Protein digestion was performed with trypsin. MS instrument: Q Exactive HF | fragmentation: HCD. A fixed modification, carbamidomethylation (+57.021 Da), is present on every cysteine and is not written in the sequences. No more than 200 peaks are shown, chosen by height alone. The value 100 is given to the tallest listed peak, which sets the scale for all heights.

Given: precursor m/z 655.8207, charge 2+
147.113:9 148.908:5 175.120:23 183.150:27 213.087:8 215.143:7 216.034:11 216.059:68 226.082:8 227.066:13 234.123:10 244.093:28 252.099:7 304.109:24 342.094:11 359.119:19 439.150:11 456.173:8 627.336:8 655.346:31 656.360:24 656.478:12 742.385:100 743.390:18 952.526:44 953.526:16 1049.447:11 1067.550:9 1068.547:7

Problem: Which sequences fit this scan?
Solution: DQDPIPQNIDR (prob. 0.99)

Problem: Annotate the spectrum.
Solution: 175.120 y1, 213.087 int DP, 226.082 b2-H2O, 227.066 b2-NH3, 244.093 b2, 342.094 b3-NH3, 359.119 b3, 439.150 b4-NH3, 456.173 b4, 742.385 y6, 743.390 y6+i, 952.526 y8, 953.526 y8+i, 1067.550 y9, 1068.547 y9+i